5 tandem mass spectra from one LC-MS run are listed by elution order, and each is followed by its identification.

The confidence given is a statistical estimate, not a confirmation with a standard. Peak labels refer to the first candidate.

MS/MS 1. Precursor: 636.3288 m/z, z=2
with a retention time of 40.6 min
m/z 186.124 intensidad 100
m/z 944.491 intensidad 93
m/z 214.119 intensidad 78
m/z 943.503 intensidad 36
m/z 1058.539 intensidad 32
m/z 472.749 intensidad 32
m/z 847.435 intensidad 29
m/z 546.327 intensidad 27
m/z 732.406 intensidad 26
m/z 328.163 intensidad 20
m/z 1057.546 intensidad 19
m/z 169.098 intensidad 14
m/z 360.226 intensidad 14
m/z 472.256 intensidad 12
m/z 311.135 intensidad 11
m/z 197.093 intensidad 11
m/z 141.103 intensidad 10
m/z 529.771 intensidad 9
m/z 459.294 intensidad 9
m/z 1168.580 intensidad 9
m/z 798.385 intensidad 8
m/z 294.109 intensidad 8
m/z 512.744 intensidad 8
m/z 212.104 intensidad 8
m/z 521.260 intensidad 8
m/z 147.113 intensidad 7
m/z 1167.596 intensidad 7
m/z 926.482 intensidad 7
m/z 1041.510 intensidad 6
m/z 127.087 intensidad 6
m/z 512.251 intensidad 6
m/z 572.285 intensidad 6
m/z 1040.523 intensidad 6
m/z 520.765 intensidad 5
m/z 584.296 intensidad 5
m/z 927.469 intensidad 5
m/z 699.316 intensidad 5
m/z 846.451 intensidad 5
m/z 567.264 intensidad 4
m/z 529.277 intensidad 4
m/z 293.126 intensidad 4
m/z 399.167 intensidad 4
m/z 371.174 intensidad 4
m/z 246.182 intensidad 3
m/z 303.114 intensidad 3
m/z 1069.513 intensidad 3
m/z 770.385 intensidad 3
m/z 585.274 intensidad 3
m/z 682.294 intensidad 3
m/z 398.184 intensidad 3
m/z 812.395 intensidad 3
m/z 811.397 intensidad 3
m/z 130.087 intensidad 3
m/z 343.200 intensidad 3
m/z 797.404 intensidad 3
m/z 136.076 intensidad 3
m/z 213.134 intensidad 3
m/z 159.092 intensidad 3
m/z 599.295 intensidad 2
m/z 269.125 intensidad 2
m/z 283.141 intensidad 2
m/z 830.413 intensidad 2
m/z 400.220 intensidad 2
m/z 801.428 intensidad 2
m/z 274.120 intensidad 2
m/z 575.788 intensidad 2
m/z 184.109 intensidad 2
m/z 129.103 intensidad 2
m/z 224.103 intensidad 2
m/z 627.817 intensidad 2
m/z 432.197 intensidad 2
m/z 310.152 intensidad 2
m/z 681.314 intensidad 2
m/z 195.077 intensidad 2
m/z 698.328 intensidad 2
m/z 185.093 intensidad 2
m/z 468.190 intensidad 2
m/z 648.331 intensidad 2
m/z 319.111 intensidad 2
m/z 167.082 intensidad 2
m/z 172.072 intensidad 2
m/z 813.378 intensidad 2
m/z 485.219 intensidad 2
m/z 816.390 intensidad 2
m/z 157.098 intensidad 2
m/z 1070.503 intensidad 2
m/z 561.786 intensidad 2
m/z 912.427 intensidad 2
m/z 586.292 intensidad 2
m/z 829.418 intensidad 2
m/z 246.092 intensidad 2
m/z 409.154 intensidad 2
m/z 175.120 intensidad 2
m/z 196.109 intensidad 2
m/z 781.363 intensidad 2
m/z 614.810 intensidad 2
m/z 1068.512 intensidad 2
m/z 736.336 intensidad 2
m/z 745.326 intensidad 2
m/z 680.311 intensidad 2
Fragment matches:
y1: 147.113
y2: 246.182
y3: 360.226
y4: 459.294
y5: 546.327
y6: 732.406
y7: 847.435
y8: 944.491
y8++: 472.749
y9: 1058.539
y9++: 529.771
b2: 214.119
b3: 328.163
b8: 912.427
y1-H2O: 129.103
y1-NH3: 130.087
y3-NH3: 343.200
y7-H2O: 829.418
y7-NH3: 830.413
y8-H2O: 926.482
y8-NH3: 927.469
y9-H2O: 1040.523
y9-NH3: 1041.510
y9-H2O++: 520.765
y9-NH3++: 521.260
b2-H2O: 196.109
b2-NH3: 197.093
b3-H2O: 310.152
b3-NH3: 311.135
a2: 186.124
precursor-NH3++: 627.817
NP-CO internal: 184.109
NP internal: 212.104
WS internal: 274.120
PN[+0.9840]W internal: 399.167
SVNV internal: 400.220
PN[+0.9840]WSVN internal: 699.316
W immonium: 159.092
Top candidate: NVNPN[+0.9840]WSVNVK (near certain)

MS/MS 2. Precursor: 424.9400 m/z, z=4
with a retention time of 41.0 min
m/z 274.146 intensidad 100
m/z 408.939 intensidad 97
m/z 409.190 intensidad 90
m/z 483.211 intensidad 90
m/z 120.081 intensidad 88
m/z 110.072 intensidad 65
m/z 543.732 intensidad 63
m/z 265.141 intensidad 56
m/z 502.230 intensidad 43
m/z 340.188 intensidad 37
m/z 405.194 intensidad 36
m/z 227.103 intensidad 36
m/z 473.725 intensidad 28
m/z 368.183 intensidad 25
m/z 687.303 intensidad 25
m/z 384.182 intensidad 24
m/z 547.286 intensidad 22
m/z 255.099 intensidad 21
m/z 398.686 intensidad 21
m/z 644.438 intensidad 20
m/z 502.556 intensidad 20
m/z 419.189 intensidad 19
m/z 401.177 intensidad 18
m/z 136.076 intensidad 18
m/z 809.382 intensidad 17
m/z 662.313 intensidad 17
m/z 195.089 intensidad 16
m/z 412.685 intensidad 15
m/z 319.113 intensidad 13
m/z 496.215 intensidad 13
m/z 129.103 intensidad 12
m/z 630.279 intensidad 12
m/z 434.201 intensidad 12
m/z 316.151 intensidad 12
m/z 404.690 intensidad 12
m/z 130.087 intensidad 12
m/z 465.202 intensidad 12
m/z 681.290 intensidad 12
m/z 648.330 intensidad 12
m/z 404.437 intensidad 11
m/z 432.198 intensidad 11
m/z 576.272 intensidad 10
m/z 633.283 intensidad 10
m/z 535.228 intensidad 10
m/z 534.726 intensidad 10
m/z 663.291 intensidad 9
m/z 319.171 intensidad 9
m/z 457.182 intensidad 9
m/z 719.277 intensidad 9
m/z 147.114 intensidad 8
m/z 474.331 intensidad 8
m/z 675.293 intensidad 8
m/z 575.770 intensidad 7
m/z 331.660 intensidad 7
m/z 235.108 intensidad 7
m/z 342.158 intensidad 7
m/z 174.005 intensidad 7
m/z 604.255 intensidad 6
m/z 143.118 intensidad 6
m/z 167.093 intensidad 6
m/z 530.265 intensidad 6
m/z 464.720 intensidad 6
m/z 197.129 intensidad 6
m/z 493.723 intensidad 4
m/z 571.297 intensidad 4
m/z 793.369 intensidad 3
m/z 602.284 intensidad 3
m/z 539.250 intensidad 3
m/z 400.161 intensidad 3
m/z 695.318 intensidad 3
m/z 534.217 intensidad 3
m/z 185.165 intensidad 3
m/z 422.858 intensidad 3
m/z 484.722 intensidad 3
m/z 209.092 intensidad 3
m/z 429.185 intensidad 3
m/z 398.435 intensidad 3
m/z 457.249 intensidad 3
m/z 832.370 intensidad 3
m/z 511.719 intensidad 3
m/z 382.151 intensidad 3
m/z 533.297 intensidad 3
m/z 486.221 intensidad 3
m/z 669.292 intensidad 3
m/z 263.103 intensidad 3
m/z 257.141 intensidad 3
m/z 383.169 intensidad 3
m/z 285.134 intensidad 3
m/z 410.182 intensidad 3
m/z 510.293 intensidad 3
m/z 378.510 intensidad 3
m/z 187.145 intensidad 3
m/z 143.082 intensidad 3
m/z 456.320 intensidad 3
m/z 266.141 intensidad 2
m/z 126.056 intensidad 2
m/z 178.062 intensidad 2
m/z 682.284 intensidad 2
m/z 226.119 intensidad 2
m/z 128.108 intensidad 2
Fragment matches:
y1: 147.114
y4: 547.286
y4++: 274.146
y5: 662.313
y5++: 331.660
y6: 809.382
y6++: 405.194
y7++: 473.725
y7+++: 316.151
y8++: 502.230
y9++: 575.770
y9+++: 384.182
y10++: 633.283
y1-H2O: 129.103
y1-NH3: 130.087
y4-H2O++: 265.141
y7-H2O++: 464.720
y8-NH3++: 493.723
b2-CH4SO: 255.099
b3-CH4SO: 368.183
b4-CH4SO: 483.211
b5-CH4SO: 630.279
b6-CH4SO: 687.303
precursor-CH4SO++++: 408.939
FGH internal: 342.158
DER-H2O internal: 383.169
HFD internal: 400.161
DER internal: 401.177
DFGH internal: 457.182
H immonium: 110.072
F immonium: 120.081
precursor-CH4SO++++ 13C: 409.190
y9++ 13C: 576.272
Top candidate: [+42.0106]-M[+15.9949]ELDFGHFDERDK (near certain)

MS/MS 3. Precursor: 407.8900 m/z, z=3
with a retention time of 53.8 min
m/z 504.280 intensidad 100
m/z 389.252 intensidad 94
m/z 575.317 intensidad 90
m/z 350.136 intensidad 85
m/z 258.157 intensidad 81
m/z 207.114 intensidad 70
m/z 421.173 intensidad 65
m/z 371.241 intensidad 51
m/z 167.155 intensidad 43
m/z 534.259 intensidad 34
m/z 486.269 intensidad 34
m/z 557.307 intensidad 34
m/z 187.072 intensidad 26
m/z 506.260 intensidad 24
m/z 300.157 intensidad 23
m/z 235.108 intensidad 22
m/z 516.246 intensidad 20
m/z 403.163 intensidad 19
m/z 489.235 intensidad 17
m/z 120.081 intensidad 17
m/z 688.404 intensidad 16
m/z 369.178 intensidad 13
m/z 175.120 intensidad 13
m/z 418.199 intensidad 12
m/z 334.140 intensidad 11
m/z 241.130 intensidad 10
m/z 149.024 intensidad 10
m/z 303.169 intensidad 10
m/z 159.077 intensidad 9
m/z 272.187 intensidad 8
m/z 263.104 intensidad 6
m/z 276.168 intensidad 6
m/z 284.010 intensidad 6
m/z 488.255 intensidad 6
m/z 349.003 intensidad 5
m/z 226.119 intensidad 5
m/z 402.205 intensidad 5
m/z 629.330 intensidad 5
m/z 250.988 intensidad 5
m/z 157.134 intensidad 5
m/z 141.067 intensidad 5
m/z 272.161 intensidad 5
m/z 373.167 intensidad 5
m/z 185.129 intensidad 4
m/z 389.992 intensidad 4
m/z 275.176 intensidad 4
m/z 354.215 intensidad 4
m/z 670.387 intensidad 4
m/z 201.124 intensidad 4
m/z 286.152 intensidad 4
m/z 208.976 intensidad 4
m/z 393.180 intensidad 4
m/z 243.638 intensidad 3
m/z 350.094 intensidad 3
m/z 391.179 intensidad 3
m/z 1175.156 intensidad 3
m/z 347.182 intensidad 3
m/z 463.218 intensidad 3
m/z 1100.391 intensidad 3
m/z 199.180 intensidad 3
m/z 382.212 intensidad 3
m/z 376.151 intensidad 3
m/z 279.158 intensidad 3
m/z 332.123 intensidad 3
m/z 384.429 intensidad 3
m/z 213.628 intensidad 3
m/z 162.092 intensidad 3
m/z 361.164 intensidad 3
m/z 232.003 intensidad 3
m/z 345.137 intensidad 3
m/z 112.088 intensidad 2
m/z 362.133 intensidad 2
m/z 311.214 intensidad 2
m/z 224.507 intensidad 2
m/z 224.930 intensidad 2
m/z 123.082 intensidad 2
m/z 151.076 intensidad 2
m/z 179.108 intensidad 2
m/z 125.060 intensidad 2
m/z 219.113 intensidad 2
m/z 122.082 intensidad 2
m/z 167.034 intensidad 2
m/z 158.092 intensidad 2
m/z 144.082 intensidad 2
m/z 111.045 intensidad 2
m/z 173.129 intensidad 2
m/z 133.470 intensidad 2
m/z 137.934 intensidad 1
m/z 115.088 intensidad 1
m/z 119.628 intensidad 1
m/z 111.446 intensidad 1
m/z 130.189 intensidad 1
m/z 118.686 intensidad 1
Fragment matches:
y1: 175.120
y2: 276.168
y3: 389.252
y4: 504.280
y5: 575.317
y6: 688.404
b2: 235.108
b3: 350.136
b4: 421.173
b5: 534.259
y1-NH3: 158.092
y2-H2O: 258.157
y3-H2O: 371.241
y4-H2O: 486.269
y4-H2O++: 243.638
y5-H2O: 557.307
y5-H2O++: 279.158
y6-H2O: 670.387
b3-H2O: 332.123
b4-H2O: 403.163
b5-H2O: 516.246
b6-H2O: 629.330
a2: 207.114
a4: 393.180
a5: 506.260
AL-CO internal: 157.134
DA-CO internal: 159.077
AL internal: 185.129
DA internal: 187.072
FD internal: 263.104
DAL internal: 300.157
FDA internal: 334.140
R-NH3 immonium: 112.088
F immonium: 120.081
Top candidate: SFDALLADLTR (near certain)

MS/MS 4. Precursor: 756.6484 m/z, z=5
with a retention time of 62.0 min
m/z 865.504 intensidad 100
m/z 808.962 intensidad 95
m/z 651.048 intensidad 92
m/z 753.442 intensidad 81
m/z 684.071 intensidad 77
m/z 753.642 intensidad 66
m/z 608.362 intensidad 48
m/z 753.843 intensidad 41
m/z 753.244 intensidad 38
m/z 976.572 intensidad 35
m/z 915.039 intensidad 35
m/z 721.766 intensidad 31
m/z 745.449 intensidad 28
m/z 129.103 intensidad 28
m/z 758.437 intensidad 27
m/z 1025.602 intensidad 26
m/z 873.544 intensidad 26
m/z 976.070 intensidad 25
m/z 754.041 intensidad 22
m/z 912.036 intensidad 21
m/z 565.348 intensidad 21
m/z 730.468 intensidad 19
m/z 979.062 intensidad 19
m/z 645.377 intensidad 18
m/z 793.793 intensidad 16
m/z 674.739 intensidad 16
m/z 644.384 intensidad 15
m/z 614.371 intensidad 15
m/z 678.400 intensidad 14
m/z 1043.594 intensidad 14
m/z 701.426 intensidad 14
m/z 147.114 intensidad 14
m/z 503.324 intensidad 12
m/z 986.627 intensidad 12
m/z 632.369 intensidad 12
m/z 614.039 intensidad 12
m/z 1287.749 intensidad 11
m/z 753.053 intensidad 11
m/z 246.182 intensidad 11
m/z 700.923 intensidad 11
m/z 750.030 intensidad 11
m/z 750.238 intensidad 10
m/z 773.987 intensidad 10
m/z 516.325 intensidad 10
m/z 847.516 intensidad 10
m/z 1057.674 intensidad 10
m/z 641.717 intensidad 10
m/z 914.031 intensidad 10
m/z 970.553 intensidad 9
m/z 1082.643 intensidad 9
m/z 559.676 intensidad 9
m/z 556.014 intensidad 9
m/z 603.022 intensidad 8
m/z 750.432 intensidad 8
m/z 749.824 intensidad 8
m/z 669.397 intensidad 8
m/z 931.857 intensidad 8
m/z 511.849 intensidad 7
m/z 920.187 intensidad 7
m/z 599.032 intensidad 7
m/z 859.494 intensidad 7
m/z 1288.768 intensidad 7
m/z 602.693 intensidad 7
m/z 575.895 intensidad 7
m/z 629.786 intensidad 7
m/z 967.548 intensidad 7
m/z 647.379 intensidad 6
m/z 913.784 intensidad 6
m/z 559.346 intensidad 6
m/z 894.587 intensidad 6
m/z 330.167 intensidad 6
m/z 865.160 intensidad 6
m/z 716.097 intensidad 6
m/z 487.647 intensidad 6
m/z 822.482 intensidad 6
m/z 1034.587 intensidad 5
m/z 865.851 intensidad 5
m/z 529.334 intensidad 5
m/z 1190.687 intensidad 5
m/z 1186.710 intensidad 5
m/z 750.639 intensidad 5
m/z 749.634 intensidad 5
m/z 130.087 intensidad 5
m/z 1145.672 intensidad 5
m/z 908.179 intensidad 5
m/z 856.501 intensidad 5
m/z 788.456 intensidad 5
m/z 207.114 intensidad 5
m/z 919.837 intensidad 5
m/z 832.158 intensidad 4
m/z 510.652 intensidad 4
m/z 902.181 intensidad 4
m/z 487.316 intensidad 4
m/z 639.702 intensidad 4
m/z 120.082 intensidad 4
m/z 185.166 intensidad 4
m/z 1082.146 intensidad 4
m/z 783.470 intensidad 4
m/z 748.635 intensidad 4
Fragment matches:
y1: 147.114
y2: 246.182
y5: 503.324
y6: 632.369
y7: 745.449
y8: 873.544
y9: 986.627
y10: 1057.674
y10++: 529.334
y11: 1186.710
y12: 1287.749
y12++: 644.384
y13++: 700.923
y14++: 758.437
y15++: 808.962
y16++: 865.504
y17++: 915.039
y18++: 979.062
y19++: 1043.594
y25+++: 919.837
b8: 894.587
b9++: 511.849
b10++: 575.895
b13++: 730.468
b13+++: 487.316
b14++: 773.987
b14+++: 516.325
b15++: 847.516
b15+++: 565.348
b16++: 912.036
b16+++: 608.362
b17++: 976.070
b17+++: 651.048
b18++: 1025.602
b18+++: 684.071
b19++: 1082.146
b19+++: 721.766
b21+++: 793.793
b23+++: 865.160
b24+++: 908.179
b25+++: 931.857
y1-H2O: 129.103
y1-NH3: 130.087
y18-NH3++: 970.553
y19-H2O++: 1034.587
b17-NH3++: 967.548
precursor-NH3^5: 753.244
LTD internal: 330.167
F immonium: 120.082
b13+++ 13C: 487.647
y13++ 13C: 701.426
precursor-NH3^5 13C: 753.442
precursor-NH3^5 13C2: 753.642
precursor-NH3^5 13C3: 753.843
b17++ 13C: 976.572
b19++ 13C: 1082.643
Top candidate: KAVRVLLNKKTAHSFEQVLTDITEAIKLETGVVK (near certain)

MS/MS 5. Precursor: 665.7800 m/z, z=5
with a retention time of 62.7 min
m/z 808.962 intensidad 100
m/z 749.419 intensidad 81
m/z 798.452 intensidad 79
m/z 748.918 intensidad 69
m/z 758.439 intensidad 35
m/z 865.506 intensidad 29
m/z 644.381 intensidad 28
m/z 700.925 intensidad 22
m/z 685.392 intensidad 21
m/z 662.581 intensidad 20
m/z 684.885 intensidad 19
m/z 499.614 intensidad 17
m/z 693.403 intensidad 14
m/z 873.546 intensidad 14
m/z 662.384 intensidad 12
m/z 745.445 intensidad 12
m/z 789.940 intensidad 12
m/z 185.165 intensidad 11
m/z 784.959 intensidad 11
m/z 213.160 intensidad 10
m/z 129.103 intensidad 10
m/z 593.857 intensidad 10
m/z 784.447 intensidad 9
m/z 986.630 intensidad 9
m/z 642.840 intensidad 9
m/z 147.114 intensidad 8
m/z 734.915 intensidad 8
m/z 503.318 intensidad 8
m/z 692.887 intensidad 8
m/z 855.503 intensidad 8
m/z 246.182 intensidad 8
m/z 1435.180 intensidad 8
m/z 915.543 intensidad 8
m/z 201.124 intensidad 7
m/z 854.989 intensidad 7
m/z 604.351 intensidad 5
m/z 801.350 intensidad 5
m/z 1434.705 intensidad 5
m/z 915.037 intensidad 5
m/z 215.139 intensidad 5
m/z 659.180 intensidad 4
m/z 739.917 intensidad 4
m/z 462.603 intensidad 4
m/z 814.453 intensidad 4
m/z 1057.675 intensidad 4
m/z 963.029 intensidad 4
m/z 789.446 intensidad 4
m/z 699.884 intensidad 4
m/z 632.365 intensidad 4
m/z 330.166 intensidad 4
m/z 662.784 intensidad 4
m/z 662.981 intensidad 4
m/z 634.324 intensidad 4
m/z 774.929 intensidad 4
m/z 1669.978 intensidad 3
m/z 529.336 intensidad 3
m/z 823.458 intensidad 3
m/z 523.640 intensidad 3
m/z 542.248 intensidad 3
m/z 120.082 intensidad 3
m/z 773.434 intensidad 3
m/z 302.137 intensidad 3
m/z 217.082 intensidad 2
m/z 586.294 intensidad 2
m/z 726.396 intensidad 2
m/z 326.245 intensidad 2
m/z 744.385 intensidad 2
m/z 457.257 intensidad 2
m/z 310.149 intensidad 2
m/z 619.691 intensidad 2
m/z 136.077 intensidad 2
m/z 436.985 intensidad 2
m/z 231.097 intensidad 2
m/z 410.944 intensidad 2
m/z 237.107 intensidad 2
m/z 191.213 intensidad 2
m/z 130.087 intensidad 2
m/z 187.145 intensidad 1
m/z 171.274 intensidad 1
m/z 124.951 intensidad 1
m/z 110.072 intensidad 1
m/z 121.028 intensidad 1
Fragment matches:
y1: 147.114
y2: 246.182
y5: 503.318
y6: 632.365
y7: 745.445
y8: 873.546
y9: 986.630
y10: 1057.675
y10++: 529.336
y11++: 593.857
y12++: 644.381
y13++: 700.925
y14++: 758.439
y15++: 808.962
y16++: 865.506
y17++: 915.037
b2: 213.160
b3: 326.245
b12++: 684.885
b13++: 748.918
b13+++: 499.614
b14++: 798.452
b15++: 854.989
b17++: 963.029
y1-H2O: 129.103
y1-NH3: 130.087
b13-H2O++: 739.917
b14-H2O++: 789.446
b14-NH3++: 789.940
a2: 185.165
precursor-NH3^5: 662.384
LT-CO internal: 187.145
LT internal: 215.139
TD internal: 217.082
TE internal: 231.097
TEA internal: 302.137
TAH internal: 310.149
LTD internal: 330.166
H immonium: 110.072
F immonium: 120.082
precursor-NH3^5 13C: 662.581
precursor-NH3^5 13C2: 662.784
precursor-NH3^5 13C3: 662.981
b12++ 13C: 685.392
b13++ 13C: 749.419
y17++ 13C: 915.543
Top candidate: VLLNKKTAHSFEQVLTDITEAIKLETGVVK (very likely)

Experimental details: The sample was sourced from Homo sapiens. Protease: trypsin. Frag. method: HCD.